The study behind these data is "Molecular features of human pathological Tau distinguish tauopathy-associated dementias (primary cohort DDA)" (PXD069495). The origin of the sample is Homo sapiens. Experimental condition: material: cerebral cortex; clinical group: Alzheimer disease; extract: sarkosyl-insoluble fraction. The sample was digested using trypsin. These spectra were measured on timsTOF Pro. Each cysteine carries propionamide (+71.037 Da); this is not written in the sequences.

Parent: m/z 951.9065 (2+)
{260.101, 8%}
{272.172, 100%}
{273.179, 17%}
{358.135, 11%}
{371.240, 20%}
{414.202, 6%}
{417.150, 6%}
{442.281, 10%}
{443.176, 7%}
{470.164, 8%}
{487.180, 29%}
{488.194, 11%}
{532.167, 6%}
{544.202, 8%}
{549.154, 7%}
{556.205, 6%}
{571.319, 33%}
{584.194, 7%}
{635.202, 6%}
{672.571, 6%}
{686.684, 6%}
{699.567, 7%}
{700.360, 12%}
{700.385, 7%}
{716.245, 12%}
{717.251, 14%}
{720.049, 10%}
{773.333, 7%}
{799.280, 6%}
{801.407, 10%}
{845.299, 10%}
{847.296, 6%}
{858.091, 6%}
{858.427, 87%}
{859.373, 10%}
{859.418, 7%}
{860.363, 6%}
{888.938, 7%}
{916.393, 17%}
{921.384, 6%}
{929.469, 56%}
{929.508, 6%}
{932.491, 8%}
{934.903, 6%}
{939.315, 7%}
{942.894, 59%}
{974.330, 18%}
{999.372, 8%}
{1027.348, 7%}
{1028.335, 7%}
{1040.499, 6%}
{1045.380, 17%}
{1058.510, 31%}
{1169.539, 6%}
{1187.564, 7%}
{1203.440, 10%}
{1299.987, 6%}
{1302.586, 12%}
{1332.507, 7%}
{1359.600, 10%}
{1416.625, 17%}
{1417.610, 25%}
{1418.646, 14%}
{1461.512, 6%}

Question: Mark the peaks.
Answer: 272.17 is y2 +PR, 371.24 is y3 +V, 442.28 is y4 +A, 571.32 is y5 +E, 700.36 is y6 +E, 801.41 is y7 +T, 858.43 is y8 +G, 929.47 is y9 +A, 1058.51 is y10 +E, 1187.56 is y11 +E, 1302.59 is y12 +D, 1359.60 is y13 +G, 1416.63 is y14 +G, 773.33 is y15^2+ +E, 859.37 is y17^2+ +DG, 916.39 is y18^2+ +N, 358.14 is b4, 487.18 is b5 +E, 544.20 is b6 +G, 716.25 is b8 +GD, 845.30 is b9 +E, 974.33 is b10 +E, 1045.38 is b11 +A, 1203.44 is b13 +GT, 1332.51 is b14 +E, 1461.51 is b15 +E, 1040.50 is y10-H2O, 1169.54 is y11-H2O, 584.19 is b7-NH3, 1027.35 is b11-H2O, 1028.34 is b11-NH3, 942.89 is precursor-H2O^2+

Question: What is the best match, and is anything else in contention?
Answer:
#1 ANDGEGGDEEAGTEEAVPR | near certain

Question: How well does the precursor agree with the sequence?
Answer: We calculate m/z 951.9010, so the error is +5.7 ppm.

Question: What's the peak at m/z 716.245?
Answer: What appears at m/z 716.245 is b8, namely the first 8 residues (ANDGEGGD), charge 1+.

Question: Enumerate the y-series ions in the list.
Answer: y2, y3, y4, y5, y6, y7, y8, y9, y10, y11, y12, y13, y14, y15, y17 and y18.